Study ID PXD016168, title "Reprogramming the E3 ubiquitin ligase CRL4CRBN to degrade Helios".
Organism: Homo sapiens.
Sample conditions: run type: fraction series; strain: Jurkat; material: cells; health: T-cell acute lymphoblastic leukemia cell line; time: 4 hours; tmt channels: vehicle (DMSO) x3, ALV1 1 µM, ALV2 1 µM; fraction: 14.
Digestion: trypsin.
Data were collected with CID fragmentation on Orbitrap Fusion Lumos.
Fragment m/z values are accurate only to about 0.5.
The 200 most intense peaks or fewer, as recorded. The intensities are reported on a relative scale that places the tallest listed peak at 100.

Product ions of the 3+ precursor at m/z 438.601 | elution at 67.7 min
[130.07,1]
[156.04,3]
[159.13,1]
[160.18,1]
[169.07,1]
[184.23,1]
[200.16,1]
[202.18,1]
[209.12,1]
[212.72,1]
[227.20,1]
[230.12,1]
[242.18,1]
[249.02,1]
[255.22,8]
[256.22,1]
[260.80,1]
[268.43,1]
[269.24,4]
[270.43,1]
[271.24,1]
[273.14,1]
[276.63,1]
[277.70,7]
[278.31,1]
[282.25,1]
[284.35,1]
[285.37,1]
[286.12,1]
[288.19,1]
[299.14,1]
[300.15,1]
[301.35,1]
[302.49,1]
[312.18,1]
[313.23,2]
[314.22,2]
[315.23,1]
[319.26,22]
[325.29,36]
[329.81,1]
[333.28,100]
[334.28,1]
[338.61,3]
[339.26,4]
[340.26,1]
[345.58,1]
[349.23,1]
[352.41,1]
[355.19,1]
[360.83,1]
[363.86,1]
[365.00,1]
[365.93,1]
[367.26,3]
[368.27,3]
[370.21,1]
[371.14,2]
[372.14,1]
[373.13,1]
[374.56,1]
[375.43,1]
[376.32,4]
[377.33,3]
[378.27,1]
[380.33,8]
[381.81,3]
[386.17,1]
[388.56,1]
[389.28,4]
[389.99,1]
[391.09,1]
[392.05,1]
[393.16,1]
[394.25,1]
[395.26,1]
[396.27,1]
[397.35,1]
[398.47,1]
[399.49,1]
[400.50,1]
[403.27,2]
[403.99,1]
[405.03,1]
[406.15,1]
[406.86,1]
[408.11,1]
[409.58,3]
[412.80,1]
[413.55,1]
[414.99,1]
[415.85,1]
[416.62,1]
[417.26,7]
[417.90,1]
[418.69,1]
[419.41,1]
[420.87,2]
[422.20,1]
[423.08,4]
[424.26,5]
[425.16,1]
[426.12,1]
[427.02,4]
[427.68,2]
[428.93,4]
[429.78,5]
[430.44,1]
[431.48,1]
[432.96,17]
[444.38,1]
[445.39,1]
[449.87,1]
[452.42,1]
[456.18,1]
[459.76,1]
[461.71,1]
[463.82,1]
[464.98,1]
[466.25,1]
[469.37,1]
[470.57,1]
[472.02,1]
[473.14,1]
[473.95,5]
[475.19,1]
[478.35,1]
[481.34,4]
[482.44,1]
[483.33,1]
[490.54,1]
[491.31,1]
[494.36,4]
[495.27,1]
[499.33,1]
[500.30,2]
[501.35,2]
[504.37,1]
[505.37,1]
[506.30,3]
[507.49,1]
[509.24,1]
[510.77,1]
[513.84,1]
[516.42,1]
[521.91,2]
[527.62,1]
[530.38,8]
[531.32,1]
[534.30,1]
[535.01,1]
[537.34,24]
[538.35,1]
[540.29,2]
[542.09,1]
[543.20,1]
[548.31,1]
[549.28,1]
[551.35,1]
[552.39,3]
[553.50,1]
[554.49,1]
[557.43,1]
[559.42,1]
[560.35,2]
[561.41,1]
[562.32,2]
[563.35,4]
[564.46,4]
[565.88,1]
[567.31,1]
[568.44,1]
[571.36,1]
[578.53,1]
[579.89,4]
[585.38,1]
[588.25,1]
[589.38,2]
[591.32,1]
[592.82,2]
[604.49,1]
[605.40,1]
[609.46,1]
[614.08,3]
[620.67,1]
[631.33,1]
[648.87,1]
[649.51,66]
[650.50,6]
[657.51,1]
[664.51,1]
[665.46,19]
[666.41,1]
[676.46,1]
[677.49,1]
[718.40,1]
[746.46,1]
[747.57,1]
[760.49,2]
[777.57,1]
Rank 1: [TMT6plex]-HGLQPALLVH (99%)
Formula: C58[13C]4H101N16[15N]O14 | Calculated mass: 1312.7818 Da | Explained intensity: 66% | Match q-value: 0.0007 | Peptide ends: one end was not made by the enzyme | Order not shown by the fragments: none
Fragment matches: 156.04 = y1 | 255.22 = y2 | 269.24 = b3++ | 325.29 = y6++ | 333.28 = b4++ | 339.26 = a1 | 367.26 = b1 | 368.27 = y3 | 380.33 = y7-H2O++ | 381.81 = b5++ | 389.28 = y7++ | 417.26 = b6++ | 424.26 = b2 | 425.16 = b2 isotope | 432.96 = prec-H2O+++ | 473.95 = b7++ | 481.34 = y4 | 482.44 = y4 isotope | 530.38 = b8++ | 537.34 = b3 | 538.35 = b3 isotope | 552.39 = y5 | 553.50 = y5 isotope | 579.89 = b9++ | 649.51 = y6 | 650.50 = y6 isotope | 665.46 = b4 | 666.41 = b4 isotope